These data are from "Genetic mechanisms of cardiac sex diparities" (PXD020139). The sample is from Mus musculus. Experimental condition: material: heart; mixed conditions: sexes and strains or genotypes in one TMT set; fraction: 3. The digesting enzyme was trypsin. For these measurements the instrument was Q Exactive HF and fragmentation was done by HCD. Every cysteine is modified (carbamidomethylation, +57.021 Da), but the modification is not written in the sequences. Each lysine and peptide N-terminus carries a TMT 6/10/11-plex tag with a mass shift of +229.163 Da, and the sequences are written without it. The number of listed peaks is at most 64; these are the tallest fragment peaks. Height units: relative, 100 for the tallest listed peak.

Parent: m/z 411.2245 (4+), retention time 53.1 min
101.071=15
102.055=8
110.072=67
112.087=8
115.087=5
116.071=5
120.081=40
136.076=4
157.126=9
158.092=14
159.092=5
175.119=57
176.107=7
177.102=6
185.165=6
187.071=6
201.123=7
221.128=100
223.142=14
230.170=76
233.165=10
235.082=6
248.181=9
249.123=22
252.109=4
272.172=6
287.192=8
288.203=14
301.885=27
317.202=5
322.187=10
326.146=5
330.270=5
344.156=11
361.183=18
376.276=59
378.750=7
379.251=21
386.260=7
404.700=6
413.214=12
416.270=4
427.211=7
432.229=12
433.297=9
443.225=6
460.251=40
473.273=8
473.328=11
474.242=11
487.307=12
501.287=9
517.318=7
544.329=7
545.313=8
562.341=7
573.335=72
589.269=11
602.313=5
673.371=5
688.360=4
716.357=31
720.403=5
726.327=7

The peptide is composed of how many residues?
The peptide has 10 residues.

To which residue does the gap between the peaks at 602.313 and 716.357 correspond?
The interval measures 114.044 and matches asparagine (N), residue mass 114.043.

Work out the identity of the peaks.
230.170  tag ion
110.072  immonium H
376.276  y1
716.357  b4
101.071  immonium Q
487.307  y2-NH3
287.192  b1
102.055  immonium E
473.273  b2
427.211  b5++
544.329  y3-NH3
673.371  y4-NH3
602.313  b3
159.092  immonium W
688.360  a4

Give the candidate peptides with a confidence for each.
GWENHVEGQK, 99%

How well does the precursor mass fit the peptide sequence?
From the calculated m/z, 411.2242, an error of +0.8 ppm follows.